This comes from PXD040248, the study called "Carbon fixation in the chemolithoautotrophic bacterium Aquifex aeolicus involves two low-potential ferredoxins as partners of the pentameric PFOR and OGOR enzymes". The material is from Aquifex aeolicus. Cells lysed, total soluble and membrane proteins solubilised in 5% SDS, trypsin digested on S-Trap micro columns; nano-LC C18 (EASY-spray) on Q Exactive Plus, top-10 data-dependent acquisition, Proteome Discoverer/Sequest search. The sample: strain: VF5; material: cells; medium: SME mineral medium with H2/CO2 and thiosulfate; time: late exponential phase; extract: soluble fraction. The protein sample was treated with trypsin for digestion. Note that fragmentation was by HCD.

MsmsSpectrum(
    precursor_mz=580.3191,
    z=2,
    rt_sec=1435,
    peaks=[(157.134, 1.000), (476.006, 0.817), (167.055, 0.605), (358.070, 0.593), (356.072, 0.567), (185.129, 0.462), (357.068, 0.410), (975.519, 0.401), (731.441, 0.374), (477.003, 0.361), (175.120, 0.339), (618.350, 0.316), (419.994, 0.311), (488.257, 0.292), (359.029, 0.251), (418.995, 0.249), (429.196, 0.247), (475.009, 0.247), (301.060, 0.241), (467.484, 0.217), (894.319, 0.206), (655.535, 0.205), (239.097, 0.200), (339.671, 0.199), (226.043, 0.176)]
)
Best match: AIEDLKNQTK (probable)
Mods: none | Formula: C49H86N14O18 | Calculated mass: 1158.6245 Da | Bond coverage: 3 of 9 | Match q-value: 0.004 | Observed mass: 1158.624 Da | Residues whose order the peaks leave open: A1-I2, E3-D4, K6-K10
Ions assigned:
- 157.134: a2
- 185.129: b2
- 975.519: y8
- 731.441: y6
- 618.350: y5
- 488.257: y8²⁺
- 429.196: b4